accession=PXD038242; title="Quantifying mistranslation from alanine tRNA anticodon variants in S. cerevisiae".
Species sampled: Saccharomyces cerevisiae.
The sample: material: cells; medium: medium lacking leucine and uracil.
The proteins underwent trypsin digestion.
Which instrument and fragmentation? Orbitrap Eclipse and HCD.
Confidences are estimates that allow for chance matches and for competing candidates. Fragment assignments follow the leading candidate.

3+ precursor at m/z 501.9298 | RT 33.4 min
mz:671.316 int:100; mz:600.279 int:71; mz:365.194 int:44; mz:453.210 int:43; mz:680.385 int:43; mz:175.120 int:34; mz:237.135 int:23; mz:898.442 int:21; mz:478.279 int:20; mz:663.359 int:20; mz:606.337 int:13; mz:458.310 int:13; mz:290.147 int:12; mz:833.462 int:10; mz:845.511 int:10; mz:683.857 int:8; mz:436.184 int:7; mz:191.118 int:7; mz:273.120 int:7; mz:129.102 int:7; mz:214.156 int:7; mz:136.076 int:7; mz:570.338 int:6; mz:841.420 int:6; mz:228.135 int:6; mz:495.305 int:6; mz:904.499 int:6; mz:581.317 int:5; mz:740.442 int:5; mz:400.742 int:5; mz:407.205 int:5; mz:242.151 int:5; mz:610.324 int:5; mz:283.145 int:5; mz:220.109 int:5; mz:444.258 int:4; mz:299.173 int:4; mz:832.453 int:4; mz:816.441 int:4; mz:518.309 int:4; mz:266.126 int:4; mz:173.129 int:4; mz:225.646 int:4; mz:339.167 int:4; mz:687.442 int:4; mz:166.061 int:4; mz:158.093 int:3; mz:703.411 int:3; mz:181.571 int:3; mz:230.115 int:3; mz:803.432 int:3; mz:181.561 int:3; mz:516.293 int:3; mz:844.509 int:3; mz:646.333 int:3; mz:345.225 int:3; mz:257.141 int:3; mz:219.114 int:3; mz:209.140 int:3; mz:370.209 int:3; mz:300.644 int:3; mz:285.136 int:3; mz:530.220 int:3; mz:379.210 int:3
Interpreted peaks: 175.120 (y1 +R); 290.147 (y2 +D); 453.210 (y3 +Y); 600.279 (y4 +F); 300.644 (y4^2+); 671.316 (y5 +A); 841.420 (y6 +K[Acetyl]); 898.442 (y7 +G); 237.135 (b2 +VH); 365.194 (b3 +Q); 478.279 (b4 +L); 606.337 (b5 +Q); 663.359 (b6 +G); 833.462 (b7 +K[Acetyl]); 904.499 (b8 +A); 158.093 (y1-NH3); 273.120 (y2-NH3); 436.184 (y3-NH3); 646.333 (b6-NH3); 816.441 (b7-NH3); 209.140 (a2); 191.118 (AF-CO internal); 214.156 (QL-CO internal); 219.114 (AF internal); 228.135 (GK[Acetyl] internal); 242.151 (QL internal); 266.126 (HQ internal); 299.173 (LQG internal); 370.209 (QLQ internal); 379.210 (HQL internal); 136.076 (Imm-Y)
Proposed sequence: VHQLQGK[Acetyl]AFYDR
Conf.: 99%
Modifications: acetylation on K7
Calculated monoisotopic mass: 1502.7630 Da
Precursor mass error: +3.0 ppm
Share of listed intensity explained: 72%
Backbone bonds with an ion: 10 of 11
Species: Saccharomyces cerevisiae
Measured neutral mass: 1502.768 Da
Residues whose order the peaks leave open: V1-H2